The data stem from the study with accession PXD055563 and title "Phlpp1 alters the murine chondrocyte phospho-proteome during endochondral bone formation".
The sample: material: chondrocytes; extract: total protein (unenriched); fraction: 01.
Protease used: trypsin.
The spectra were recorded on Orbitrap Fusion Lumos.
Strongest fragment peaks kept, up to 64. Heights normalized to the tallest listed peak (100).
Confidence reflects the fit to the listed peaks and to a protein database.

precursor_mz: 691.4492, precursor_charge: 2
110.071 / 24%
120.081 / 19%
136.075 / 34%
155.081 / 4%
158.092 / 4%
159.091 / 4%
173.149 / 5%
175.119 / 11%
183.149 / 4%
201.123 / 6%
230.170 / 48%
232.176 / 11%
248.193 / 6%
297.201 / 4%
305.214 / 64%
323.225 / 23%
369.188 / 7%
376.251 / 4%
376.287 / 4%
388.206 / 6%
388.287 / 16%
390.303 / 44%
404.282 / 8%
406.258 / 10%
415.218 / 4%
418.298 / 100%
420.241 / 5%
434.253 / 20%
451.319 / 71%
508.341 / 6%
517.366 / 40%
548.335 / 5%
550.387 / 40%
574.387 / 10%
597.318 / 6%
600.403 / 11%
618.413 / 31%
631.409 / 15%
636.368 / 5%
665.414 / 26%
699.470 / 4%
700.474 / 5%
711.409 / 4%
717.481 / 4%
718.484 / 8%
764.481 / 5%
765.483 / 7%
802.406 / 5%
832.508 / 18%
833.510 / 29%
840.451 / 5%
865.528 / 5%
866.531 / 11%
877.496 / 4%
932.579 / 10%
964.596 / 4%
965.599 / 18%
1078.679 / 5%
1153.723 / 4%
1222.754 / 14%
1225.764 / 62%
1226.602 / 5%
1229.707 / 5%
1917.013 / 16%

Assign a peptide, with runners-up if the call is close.
[TMTpro]-IVTVDVK[TMTpro]
Conf.: very strong

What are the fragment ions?
418.298 [b1], 451.319 [y1], 305.214 [intact tag], 390.303 [a1], 517.366 [b2], 550.387 [y2], 618.413 [b3], 665.414 [y3], 832.508 [b5], 600.403 [b3-H2O], 865.528 [y5], 764.481 [y4], 964.596 [y6], 699.470 [b4-H2O], 717.481 [b4], 415.218 [int VTVD]

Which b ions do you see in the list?
b1, b2, b3, b4 and b5.

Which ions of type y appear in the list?
y1, y2, y3, y4, y5 and y6.

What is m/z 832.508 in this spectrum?
What appears at m/z 832.508 is b5, namely the first 5 residues (IVTVD), charge 1+.